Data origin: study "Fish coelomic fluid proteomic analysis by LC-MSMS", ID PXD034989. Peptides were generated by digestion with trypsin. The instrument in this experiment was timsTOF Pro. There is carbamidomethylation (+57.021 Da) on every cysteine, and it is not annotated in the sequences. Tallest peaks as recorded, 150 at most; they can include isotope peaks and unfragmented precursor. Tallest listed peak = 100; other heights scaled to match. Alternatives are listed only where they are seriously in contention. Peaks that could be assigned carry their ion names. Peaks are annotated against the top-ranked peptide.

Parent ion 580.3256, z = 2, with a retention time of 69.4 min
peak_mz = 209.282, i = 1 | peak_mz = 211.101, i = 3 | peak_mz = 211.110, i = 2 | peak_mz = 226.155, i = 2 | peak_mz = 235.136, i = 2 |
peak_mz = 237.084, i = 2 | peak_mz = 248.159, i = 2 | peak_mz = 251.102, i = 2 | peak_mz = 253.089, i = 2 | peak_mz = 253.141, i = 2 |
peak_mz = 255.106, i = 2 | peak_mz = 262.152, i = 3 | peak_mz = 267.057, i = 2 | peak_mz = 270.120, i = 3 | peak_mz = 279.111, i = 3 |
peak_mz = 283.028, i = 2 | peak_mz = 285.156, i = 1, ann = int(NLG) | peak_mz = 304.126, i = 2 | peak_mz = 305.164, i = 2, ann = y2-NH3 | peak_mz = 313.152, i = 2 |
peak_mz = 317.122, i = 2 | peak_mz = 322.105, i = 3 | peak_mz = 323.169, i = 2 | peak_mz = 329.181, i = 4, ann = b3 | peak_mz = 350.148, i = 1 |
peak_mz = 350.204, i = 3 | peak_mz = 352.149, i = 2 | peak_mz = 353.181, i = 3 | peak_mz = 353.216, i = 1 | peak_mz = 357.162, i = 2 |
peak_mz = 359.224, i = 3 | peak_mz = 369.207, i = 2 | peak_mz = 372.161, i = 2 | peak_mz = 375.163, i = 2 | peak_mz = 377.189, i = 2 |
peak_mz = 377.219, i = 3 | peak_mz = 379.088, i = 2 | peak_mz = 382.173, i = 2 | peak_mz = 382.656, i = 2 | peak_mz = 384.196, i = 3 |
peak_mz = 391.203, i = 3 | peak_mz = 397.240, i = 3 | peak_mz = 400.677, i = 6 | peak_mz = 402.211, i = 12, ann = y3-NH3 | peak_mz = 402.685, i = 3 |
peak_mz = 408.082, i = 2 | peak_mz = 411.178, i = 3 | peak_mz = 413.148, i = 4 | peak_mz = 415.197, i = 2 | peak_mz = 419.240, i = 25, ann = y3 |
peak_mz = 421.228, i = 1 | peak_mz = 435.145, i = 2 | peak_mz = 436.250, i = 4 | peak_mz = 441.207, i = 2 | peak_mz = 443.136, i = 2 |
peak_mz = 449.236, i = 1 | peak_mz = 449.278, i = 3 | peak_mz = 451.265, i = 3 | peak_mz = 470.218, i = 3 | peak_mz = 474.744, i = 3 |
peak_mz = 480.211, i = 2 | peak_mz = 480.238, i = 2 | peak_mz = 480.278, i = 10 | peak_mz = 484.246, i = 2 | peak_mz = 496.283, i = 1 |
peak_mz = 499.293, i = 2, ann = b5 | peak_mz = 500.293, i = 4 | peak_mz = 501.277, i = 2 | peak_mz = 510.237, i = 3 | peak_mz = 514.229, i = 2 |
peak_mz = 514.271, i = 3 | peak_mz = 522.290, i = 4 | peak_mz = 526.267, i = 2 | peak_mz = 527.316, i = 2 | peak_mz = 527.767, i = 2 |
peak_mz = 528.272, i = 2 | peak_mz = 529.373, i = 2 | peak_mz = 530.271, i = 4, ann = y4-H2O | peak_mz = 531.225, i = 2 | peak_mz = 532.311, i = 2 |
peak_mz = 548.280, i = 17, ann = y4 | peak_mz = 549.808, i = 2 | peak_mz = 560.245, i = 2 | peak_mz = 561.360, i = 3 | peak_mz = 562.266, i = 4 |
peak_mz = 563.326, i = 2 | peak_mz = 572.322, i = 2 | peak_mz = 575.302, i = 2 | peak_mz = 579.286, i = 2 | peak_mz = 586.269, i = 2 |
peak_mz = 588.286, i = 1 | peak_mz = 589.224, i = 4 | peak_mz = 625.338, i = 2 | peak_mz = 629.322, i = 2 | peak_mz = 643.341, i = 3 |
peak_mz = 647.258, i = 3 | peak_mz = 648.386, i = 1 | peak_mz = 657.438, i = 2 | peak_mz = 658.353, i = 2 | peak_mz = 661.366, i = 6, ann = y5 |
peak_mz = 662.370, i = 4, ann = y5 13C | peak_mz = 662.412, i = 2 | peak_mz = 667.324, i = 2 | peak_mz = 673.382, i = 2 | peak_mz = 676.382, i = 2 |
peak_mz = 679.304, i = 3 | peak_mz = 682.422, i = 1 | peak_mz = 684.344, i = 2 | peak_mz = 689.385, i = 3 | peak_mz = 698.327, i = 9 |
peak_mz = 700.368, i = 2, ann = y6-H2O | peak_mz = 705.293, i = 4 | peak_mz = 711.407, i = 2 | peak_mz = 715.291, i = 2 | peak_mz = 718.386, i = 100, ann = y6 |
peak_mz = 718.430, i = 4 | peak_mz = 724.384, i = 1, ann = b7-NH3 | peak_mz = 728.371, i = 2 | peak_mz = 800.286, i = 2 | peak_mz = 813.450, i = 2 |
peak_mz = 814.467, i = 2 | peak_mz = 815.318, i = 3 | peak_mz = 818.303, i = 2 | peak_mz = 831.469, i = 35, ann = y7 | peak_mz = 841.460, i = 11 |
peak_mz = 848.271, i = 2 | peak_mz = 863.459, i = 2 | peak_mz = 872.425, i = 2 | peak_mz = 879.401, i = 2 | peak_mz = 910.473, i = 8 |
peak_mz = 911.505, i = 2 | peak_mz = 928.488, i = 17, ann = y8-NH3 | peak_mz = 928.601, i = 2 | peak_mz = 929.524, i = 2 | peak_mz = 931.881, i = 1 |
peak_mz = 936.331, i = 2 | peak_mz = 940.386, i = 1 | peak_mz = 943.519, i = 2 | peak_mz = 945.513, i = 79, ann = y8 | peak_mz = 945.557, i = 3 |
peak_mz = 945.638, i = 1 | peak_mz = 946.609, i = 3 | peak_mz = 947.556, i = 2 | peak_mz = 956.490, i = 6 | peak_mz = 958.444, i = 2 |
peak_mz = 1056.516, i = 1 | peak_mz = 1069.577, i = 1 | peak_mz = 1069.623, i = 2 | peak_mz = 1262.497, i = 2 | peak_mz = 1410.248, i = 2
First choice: TINLGLEPFR
Estimated confidence: 0.99
Modified residues: none
Elemental formula: C53H86N14O15
Calculated monoisotopic mass: 1158.6397 Da
Explained intensity: 49%
Cleavages seen: 6 of 9
Neutral mass: 1158.637 Da
Residues whose order the peaks leave open: T1-I2, P8-R10